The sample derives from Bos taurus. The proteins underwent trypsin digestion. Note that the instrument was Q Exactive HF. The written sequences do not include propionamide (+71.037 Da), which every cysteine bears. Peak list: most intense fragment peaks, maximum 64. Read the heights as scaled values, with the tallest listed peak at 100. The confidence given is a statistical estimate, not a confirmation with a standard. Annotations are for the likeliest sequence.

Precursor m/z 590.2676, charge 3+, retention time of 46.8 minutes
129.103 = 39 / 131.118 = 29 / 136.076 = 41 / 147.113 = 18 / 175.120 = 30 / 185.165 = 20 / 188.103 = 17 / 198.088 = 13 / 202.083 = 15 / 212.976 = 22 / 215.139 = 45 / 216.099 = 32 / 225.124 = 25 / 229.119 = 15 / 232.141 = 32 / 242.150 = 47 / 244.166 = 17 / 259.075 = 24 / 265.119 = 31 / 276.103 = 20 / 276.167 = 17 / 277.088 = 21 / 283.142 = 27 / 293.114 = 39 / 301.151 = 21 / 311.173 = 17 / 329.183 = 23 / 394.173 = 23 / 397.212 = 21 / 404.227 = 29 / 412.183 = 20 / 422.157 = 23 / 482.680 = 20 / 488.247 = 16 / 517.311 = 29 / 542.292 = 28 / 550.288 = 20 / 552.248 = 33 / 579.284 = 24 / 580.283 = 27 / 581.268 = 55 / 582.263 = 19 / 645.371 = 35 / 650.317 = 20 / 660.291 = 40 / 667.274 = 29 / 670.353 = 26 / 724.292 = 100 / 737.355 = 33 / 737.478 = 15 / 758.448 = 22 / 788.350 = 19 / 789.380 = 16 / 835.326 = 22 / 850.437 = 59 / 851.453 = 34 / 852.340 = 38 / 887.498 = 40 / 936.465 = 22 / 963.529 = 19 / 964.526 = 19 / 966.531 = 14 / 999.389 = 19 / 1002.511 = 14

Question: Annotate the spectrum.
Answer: y1 175.120, internal GGS 202.083, b2-NH3 225.124, b2 242.150, y2 276.167, internal GGSV 301.151, y4-CH4SO 488.247, b6 542.292, y4 552.248, y6-CH4SO 660.291, y5 667.274, y6 724.292, y7-CH4SO 788.350, y7-NH3 835.326, y7 852.340, y8 999.389

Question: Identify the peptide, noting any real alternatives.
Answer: IQGGSVVEM(ox)QGDEM(ox)TR, 0.99
Likely interfering peptide: YEELQITAGR, charge 2, m/z 590.30; its peaks: y2 232.141, b2 293.114, y4 404.227, b3 422.157, y5 517.311, y6 645.371, y7 758.448, y8 887.498